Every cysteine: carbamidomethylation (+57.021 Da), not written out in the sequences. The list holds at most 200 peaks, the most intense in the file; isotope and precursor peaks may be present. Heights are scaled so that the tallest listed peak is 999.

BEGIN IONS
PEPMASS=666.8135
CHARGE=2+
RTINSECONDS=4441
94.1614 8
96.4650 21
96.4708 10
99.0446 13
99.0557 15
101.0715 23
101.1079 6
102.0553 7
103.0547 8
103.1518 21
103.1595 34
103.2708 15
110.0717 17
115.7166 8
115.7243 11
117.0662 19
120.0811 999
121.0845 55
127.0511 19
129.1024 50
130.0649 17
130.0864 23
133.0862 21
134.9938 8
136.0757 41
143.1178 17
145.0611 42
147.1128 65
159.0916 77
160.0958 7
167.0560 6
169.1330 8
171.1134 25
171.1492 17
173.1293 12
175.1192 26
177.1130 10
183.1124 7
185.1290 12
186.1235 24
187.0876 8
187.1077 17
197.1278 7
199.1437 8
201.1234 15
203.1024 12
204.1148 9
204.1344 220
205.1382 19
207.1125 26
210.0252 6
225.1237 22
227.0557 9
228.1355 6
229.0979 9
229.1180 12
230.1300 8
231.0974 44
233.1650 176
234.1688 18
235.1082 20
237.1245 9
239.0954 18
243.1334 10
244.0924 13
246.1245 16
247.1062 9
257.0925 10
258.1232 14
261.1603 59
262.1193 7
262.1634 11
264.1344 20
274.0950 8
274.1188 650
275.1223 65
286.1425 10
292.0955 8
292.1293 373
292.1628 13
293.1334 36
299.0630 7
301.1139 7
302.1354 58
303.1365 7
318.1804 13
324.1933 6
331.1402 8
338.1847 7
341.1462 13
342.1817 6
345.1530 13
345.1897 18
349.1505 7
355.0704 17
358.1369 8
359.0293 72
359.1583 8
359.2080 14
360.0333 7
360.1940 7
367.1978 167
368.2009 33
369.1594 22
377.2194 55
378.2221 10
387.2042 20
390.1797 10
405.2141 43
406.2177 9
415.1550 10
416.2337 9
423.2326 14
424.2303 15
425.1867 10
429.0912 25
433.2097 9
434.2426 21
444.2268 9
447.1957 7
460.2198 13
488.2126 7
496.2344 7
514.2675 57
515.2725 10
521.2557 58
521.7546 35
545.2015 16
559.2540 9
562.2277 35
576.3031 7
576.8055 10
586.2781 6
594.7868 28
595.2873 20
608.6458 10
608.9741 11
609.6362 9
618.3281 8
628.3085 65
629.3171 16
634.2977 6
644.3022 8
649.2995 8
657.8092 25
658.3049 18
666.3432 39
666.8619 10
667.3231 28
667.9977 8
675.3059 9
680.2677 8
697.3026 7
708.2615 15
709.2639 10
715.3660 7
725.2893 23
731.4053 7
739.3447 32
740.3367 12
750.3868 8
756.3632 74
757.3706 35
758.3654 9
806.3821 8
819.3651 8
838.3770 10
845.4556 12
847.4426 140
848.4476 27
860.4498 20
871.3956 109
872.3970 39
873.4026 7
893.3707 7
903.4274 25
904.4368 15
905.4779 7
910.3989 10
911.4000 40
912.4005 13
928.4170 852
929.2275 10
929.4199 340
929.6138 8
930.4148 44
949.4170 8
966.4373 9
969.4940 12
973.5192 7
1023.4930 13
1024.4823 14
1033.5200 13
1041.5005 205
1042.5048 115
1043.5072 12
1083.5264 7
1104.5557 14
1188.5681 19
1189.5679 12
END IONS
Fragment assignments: y1 +K = 147.1128, y2 +G = 204.1344, y3 +Y = 367.1978, y4 +F = 514.2675, y5 +N = 628.3085, y6 +Q = 756.3632, y7 +D = 871.3956, y8 +G = 928.4170, y9 +L = 1041.5005, y9++ = 521.2557, y10 +F = 1188.5681, y10++ = 594.7868, b2 +GS = 145.0611, b3 +F = 292.1293, b4 +L = 405.2141, b8 = 819.3651, b9 +F = 966.4373, y1-H2O = 129.1024, y1-NH3 = 130.0864, y2-H2O = 186.1235, y2-NH3 = 187.1077, y6-NH3 = 739.3447, y8-H2O = 910.3989, y9-H2O = 1023.4930, y9-NH3 = 1024.4823, y10-NH3++ = 586.2781, b2-H2O = 127.0511, b3-H2O = 274.1188, b4-H2O = 387.2042, b5-H2O = 444.2268, b6-H2O = 559.2540, a2 = 117.0662, a3 = 264.1344, a4 = 377.2194, precursor-H2O++ = 657.8092, int(LG-CO) = 143.1178, int(LG) = 171.1134, int(SF-CO) = 207.1125, int(FL-CO) = 233.1650, int(SF) = 235.1082, int(DQ) = 244.0924, int(FL) = 261.1603, int(NF) = 262.1193, int(LGD) = 286.1425, int(GDQ) = 301.1139, int(FLG) = 318.1804, int(DQN) = 358.1369, int(QNF) = 390.1797, int(GDQN) = 415.1550, int(FLGD) = 433.2097, immonium Q = 101.0715, immonium K = 101.1079, immonium F = 120.0811, immonium Y = 136.0757, immonium F isotope = 121.0845, y2 isotope = 205.1382, int(FL-CO) isotope = 234.1688, int(FL) isotope = 262.1634, b3-H2O isotope = 275.1223, b3 isotope = 293.1334, y3 isotope = 368.2009, a4 isotope = 378.2221, b4 isotope = 406.2177, y4 isotope = 515.2725, y9++ isotope = 521.7546, y10++ isotope = 595.2873, y5 isotope = 629.3171, precursor-H2O++ isotope = 658.3049, y6 isotope = 757.3706, y7 isotope = 872.3970, y7 2nd isotope = 873.4026, y8 isotope = 929.4199, y9 isotope = 1042.5048, y9 2nd isotope = 1043.5072, y10 isotope = 1189.5679
Match: GSFLGDQNFYGK (0.99)
Chemical formula: C61H85N15O19
Calculated mass: 1331.6146 Da
Precursor error: -1.6 ppm
Intensity explained: 75%
Backbone bonds with an ion: 10 of 11
Species: Pristionchus pacificus
Stretches of unproven order: G1-S2

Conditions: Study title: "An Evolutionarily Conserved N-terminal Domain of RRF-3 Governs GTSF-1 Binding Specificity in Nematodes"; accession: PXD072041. Species listed for the study: Caenorhabditis briggsae and Pristionchus pacificus. The sample: material: whole animals (gravid adults); genotype: wild type; treatment: IgG control (rabbit IgG); time: adult; extract: immunoprecipitation. Protein cleavage by trypsin. Peptides were fragmented with HCD and the spectra were recorded on Q Exactive Plus.